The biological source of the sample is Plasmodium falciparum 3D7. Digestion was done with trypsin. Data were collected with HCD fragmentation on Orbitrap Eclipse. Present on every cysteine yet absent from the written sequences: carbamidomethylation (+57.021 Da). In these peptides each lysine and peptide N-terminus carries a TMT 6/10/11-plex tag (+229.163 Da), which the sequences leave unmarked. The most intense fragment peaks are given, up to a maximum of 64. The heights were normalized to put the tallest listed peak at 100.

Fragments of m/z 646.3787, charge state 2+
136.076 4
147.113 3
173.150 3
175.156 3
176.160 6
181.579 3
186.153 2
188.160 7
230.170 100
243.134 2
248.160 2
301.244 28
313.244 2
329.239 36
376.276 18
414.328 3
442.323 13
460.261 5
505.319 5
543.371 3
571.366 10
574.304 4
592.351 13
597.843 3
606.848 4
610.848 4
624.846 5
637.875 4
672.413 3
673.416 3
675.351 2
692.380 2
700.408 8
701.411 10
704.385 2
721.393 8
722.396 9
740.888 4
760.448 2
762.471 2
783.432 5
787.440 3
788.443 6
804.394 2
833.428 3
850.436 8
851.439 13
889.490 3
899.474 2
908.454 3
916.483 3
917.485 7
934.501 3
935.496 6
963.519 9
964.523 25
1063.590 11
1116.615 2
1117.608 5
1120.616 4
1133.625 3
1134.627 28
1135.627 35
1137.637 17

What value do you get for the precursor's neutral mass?
Computed: 1290.743 Da. Method: (m/z − 1.00728) × 2.

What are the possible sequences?
VIEESEK
Match confidence: firm
Alternative assignments: none in contention

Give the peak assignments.
* 230.170 = whole tag
* 301.244 = a1+
* 329.239 = b1+
* 376.276 = y1+
* 414.328 = a2+
* 442.323 = b2+
* 505.319 = y2+
* 543.371 = a3+
* 571.366 = b3+
* 592.351 = y3+
* 672.413 = a4+
* 700.408 = b4+
* 721.393 = y4+
* 787.440 = b5+
* 850.436 = y5+
* 916.483 = b6+
* 963.519 = y6+

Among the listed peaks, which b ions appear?
b1, b2, b3, b4, b5 and b6.

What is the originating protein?
RNA-binding protein, putative (PF3D7_1310700, Q8IEK9), residues 92 to 98.

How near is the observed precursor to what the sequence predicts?
theoretical_mz=646.3791; error=-0.6 ppm.

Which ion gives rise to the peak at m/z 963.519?
The peak at m/z 963.519 is y6+: the last 6 residues (IEESEK), charge 1+.